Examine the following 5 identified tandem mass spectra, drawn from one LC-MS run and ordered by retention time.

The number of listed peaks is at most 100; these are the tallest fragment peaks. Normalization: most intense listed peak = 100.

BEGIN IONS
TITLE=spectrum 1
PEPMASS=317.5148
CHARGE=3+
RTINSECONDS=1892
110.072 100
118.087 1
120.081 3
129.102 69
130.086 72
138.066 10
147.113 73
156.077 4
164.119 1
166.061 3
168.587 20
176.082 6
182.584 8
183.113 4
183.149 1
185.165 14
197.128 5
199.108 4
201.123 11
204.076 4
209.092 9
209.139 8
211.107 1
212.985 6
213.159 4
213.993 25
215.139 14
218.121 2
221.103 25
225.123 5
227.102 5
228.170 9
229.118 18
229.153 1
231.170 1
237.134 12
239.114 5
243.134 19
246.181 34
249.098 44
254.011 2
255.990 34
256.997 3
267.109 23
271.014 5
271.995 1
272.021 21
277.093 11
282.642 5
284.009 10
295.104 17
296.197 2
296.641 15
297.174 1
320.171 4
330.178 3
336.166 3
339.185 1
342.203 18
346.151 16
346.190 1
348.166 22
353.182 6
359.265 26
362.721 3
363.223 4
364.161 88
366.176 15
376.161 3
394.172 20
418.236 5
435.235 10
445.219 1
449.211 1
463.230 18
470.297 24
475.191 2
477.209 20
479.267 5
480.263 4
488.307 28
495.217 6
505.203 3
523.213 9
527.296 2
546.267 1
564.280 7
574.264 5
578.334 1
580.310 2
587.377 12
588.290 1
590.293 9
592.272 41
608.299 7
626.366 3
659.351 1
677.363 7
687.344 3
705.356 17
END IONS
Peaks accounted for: y1 +K 147.113; y2 +V 246.181; y3 +L 359.265; y4 +E 488.307; y5 +V 587.377; y6²⁺ +H 362.721; b2 +PE 227.102; b3 +H 364.161; b3²⁺ 182.584; b4 +V 463.230; b5 +E 592.272; b5²⁺ 296.641; b6 +L 705.356; b6²⁺ 353.182; y1-H2O 129.102; y1-NH3 130.086; y2-H2O 228.170; y2-NH3 229.153; y4-H2O 470.297; y7-H2O²⁺ 418.236; b2-H2O 209.092; b3-H2O 346.151; b4-H2O 445.219; b5-H2O 574.264; b6-H2O 687.344; a2 199.108; a3 336.166; a4 435.235; a5 564.280; a6 677.363; internal-LV-CO 185.165; internal-VE-CO 201.123; internal-HV-CO 209.139; internal-VE-H2O 211.107; internal-LV 213.159; internal-EL-CO 215.139; internal-EL-H2O 225.123; internal-VE 229.118; internal-HV 237.134; internal-EH-CO 239.114; internal-EL 243.134; internal-EH-H2O 249.098; internal-EH 267.109; internal-VEL 342.203; internal-EHV-H2O 348.166; internal-EHV 366.176; internal-EHVE 495.217; imm(H) 110.072
ID: PEHVELVK (prob. 99%)
PTMs: none
Order taken from the database: P1-E2

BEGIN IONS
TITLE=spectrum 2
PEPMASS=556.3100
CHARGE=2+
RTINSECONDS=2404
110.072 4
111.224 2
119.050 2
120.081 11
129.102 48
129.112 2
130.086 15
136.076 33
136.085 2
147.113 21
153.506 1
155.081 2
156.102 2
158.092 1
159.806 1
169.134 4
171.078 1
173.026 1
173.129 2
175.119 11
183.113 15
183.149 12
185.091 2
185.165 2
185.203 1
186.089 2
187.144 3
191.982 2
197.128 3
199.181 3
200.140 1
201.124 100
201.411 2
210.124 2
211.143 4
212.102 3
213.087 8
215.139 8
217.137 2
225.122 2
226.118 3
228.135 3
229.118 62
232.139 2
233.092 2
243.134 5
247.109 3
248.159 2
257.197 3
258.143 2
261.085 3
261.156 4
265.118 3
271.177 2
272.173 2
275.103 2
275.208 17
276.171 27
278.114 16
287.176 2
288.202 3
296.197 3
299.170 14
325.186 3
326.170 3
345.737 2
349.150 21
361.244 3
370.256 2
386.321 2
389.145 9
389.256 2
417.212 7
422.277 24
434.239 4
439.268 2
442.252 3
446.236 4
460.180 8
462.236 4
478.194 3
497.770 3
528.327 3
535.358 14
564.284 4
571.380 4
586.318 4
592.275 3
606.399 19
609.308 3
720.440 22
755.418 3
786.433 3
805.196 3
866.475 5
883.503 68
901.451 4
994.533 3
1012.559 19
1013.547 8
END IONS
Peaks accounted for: y1 +K 147.113; y2 +K 275.208; y3 +F 422.277; y4 +L 535.358; y5 +A 606.399; y6 +N 720.440; y7 +Y 883.503; y7²⁺ 442.252; b2 +VE 229.118; y1-H2O 129.102; y1-NH3 130.086; y2-H2O 257.197; y7-NH3 866.475; y8-H2O 994.533; y8-H2O²⁺ 497.770; a2 201.124; internal-NA-CO 158.092; internal-NA 186.089; internal-FK 276.171; internal-YN 278.114; internal-NAL 299.170; internal-YNA 349.150; internal-LFK 389.256; internal-NALF 446.236; internal-YNAL 462.236; internal-EYNA 478.194; imm(F) 120.081; imm(Y) 136.076
ID: VEYNALFKK (prob. 99%)
PTMs: none
Order taken from the database: V1-E2

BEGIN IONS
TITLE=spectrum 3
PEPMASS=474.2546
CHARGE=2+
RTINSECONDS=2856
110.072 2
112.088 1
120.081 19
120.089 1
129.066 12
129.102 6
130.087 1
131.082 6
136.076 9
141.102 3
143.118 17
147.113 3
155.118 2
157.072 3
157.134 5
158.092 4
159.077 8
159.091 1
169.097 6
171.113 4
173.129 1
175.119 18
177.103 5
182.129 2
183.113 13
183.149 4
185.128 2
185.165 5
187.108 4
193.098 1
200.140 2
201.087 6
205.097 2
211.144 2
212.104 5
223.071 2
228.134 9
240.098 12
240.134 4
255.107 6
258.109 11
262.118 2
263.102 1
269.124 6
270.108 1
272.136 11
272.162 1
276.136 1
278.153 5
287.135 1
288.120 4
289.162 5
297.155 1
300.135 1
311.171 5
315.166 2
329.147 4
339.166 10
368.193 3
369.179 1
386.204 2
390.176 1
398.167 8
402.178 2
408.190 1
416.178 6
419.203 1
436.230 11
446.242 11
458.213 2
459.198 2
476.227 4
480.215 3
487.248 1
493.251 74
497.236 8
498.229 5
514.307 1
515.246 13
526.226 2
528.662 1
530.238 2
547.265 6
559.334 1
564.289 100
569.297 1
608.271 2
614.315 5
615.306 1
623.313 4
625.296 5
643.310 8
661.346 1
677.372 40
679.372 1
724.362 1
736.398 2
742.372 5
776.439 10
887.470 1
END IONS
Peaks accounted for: y1 +R 175.119; y2 +N 289.162; y3 +F 436.230; y4 +G 493.251; y5 +A 564.289; y6 +I 677.372; y7 +V 776.439; y1-NH3 158.092; y2-NH3 272.136; y3-NH3 419.203; y4-NH3 476.227; y5-NH3 547.265; internal-AG 129.066; internal-IA-CO 157.134; internal-GF-CO 177.103; internal-IA 185.128; internal-GF 205.097; internal-FN 262.118; internal-AGF 276.136; internal-AGFN 390.176; imm(R-NH3) 112.088; imm(F) 120.081
ID: [+43.0058]-QVIAGFNR (prob. 99%)
PTMs: carbamylation on the N-terminus
Order taken from the database: none

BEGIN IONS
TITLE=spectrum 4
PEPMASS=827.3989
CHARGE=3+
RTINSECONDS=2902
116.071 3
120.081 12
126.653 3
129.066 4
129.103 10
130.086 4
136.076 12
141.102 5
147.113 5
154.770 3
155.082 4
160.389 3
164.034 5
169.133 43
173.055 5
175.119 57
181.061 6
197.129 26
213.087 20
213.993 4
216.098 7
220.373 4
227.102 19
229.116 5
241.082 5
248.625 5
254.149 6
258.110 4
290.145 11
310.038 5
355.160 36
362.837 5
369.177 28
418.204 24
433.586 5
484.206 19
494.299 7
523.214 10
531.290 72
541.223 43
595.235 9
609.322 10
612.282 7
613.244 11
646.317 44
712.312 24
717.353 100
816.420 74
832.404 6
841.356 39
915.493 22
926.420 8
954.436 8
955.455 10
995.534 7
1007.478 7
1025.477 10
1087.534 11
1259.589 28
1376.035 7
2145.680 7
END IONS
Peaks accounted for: y1 +R 175.119; y2 +D 290.145; y3 +Q 418.204; y4 +I 531.290; y5 +D 646.317; y6 +A 717.353; y7 +V 816.420; y8 +V 915.493; y10 +GD 1087.534; y12 +GD 1259.589; b2 +PE 227.102; b3 +Q 355.160; b4 +E 484.206; b5 +E 613.244; b6 +V 712.312; b7 +E 841.356; b8 +L 954.436; b9 +A 1025.477; b5-H2O 595.235; b9-H2O 1007.478; internal-PV-CO 169.133; internal-GD 173.055; internal-PV 197.129; internal-EV 229.116; internal-PVG 254.149; internal-EQ 258.110; internal-PVGD 369.177; internal-PVGDGD 541.223
ID: PEQEEVELAPVGDGDVVADIQDR (prob. 99%)
PTMs: none
Order taken from the database: P1-E2, P10-V11, G12-D13, G14-D15

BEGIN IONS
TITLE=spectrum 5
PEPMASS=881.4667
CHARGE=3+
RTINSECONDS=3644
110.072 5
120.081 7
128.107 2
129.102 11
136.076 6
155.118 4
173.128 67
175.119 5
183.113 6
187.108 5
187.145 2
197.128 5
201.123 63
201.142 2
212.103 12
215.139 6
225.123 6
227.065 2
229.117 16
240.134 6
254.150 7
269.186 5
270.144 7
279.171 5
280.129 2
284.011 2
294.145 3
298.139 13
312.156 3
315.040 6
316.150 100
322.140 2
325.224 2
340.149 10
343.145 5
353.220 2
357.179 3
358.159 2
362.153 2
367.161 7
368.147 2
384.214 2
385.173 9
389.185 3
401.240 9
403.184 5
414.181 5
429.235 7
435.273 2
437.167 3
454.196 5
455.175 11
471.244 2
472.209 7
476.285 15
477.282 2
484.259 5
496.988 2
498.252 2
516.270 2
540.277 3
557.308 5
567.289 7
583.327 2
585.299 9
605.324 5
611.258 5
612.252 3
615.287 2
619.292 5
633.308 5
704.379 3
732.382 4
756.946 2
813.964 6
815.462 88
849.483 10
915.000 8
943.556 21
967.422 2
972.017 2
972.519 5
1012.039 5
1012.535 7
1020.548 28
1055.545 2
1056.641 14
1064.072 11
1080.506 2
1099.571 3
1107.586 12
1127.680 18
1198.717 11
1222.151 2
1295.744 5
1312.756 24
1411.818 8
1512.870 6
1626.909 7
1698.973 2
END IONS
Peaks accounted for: y1 +R 175.119; y4 +TLS 476.285; y5 +E 605.324; y7 +PL 815.462; y8 +K 943.556; y9 +L 1056.641; y10 +A 1127.680; y11 +A 1198.717; y12 +N 1312.756; y13 +V 1411.818; y14 +T 1512.870; y14²⁺ 756.946; y15 +N 1626.909; y15²⁺ 813.964; y16²⁺ +A 849.483; y17²⁺ +M 915.000; y18²⁺ +N 972.017; y19²⁺ +P 1020.548; y20²⁺ +S 1064.072; y21²⁺ +S 1107.586; b2 +SL 201.123; b3 +D 316.150; b4 +L 429.235; b5 +S 516.270; y12-NH3 1295.744; y19-NH3²⁺ 1012.039; y20-NH3²⁺ 1055.545; b2-H2O 183.113; b3-H2O 298.139; b5-H2O 498.252; a2 173.128; a4 401.240; internal-TL-CO 187.145; internal-TL-H2O 197.128; internal-PN 212.103; internal-TL 215.139; internal-LD 229.117; internal-PNM 343.145; internal-DLSS 403.184; internal-PNMA 414.181; y18²⁺ iso1 972.519; y19-NH3²⁺ iso1 1012.535
ID: SLDLSSPNMANTVNAALKPLETLSR (prob. 99%)
PTMs: none
Order taken from the database: S1-L2, P19-L20, T22-S24

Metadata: The material is from Homo sapiens. Fragment ions were generated by HCD.